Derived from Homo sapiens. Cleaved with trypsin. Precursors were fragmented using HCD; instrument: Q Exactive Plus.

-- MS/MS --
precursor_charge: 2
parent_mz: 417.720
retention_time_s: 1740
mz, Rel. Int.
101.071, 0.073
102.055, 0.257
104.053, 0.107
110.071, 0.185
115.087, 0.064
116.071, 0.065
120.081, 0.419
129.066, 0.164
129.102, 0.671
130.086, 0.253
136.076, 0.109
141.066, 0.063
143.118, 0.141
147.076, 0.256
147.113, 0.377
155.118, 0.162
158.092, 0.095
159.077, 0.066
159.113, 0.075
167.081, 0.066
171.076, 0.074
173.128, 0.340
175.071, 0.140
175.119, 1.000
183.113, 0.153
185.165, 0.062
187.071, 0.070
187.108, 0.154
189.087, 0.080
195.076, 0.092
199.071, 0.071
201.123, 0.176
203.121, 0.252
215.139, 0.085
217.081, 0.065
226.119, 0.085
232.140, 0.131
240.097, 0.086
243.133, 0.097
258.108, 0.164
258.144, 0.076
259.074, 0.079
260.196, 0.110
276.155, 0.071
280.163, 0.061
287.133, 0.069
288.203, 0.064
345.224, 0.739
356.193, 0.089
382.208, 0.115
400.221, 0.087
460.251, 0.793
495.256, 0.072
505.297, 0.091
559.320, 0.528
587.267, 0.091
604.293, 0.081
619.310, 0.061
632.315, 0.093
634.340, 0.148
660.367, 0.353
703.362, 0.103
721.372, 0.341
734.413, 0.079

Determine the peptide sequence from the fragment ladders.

The precursor, m/z 417.720 with charge state 2+, has neutral mass 833.425 Da.

y ladder from the C-terminus, baseline water + proton = 19.018:
y1 175.119: +156.101 = R
y2 288.203: +113.084 = L/I
y3 345.224: +57.021 = G
y4 460.251: +115.027 = D
y5 559.320: +99.069 = V
y6 660.367: +101.047 = T
How far from the last y ion to MH+? 174.07 = maybe S + S

Result: [174.07]TVDGLR, incomplete where a mass is shown. I and L are not distinguished.

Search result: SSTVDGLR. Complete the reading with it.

The gap of 174.07 is SS, calculated 174.064.
Whole peptide: calculated 833.424 Da, measured 833.425.

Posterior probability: 99%
Matched peaks: 175.119 y1, 460.251 y4, 345.224 y3, 559.320 y5, 660.367 y6, 147.076 a2, 258.108 b3-H2O, 175.071 b2, 158.092 y1-NH3, 288.203 y2, 280.163 y5(2+)